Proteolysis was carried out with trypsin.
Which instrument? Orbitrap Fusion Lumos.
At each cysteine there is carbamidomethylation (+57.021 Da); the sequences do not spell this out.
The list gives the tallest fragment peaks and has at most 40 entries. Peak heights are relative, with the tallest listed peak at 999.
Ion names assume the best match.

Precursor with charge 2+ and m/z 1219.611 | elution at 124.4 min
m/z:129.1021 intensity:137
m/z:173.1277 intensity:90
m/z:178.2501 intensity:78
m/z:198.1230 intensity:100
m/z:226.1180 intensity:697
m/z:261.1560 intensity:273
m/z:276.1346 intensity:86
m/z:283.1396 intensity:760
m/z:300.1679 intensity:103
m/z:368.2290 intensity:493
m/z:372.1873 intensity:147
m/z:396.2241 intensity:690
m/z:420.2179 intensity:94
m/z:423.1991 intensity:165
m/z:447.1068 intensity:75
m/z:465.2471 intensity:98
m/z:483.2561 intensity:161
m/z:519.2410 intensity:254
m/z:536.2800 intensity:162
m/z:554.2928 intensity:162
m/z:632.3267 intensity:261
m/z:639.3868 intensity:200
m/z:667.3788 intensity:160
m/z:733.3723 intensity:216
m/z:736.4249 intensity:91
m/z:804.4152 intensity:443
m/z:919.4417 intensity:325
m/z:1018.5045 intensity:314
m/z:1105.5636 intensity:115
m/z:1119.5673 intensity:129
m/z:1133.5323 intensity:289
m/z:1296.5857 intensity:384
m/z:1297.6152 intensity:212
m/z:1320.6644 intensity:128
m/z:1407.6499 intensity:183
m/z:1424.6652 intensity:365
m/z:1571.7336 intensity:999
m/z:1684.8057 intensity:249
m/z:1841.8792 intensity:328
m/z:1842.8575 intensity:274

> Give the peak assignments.
1571.73	y(13)
283.14	int(PQG)
226.12	int(PQ)
396.22	int(IPQG)
804.42	y(7)
1296.59	y(11)
1424.67	y(12)
919.44	y(8)
1018.50	y(9)
1133.53	y(10)
1842.86	y(16)
261.16	y(2)
632.33	y(5)
519.24	y(4)
1684.81	y(14)
733.37	y(6)
554.29	int(PQGISA)
483.26	b(5)
372.19	y(3)-H2O
129.10	y(1)-H2O
1119.57	y(20) 2+
198.12	int(PQ-CO)
465.25	b(5)-H2O
173.13	a(2)
276.13	int(FQ)

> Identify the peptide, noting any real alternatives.
* SIPQGISALFQYDVDATLEENK (confident, 99%)

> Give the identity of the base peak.
The ion y(13) gives the peak at m/z 1571.7336; it corresponds to the last 13 residues (FQYDVDATLEENK), charge 1+.

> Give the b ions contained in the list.
b5.

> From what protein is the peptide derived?
Uncharacterized protein SAV1226 (SAV1226, Q99UP2), residues 413 to 434.